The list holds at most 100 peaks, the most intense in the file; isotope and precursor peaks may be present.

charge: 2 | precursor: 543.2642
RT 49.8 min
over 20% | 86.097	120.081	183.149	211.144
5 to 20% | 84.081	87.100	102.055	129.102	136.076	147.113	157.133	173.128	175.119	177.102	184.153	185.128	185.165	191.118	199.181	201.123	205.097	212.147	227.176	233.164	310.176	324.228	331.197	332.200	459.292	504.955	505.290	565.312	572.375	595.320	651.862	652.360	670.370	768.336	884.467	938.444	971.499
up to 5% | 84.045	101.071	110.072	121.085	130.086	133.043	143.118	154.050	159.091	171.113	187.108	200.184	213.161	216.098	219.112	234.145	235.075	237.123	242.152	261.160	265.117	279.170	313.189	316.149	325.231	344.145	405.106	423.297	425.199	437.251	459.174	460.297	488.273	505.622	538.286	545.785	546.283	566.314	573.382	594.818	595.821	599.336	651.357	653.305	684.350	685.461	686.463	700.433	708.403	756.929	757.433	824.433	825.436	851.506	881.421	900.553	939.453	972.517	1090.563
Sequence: FGIDDLDYK
ID confidence: 90%
Close rivals: none
Elemental formula: C50H72N10O17; Monoisotopic mass: 1084.5077 Da; Precursor error: +5.7 ppm; Intensity explained: 40%; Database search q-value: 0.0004; Taxon: Psylliodes chrysocephalus; Measured neutral mass: 1084.514 Da
Annotation:
* 84.081 = imm(K-NH3)
* 86.097 = imm(L/I)
* 87.100 = imm(L/I) 13C
* 120.081 = imm(F)
* 121.085 = imm(F) 13C
* 129.102 = y(1)-H2O
* 130.086 = y(1)-NH3
* 136.076 = imm(Y)
* 147.113 = y(1)
* 177.102 = a(2)
* 205.097 = b(2)
* 310.176 = y(2)
* 344.145 = int(IDD)
* 425.199 = y(3)
* 459.174 = int(DDLD)
* 538.286 = y(4)
* 653.305 = y(5)
* 768.336 = y(6)
* 881.421 = y(7)
* 938.444 = y(8)
* 939.453 = y(8) 13C

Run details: The sample is from Psylliodes chrysocephalus. The peptides come from proteins digested with trypsin. The instrument in this experiment was Q Exactive; ions were fragmented by HCD.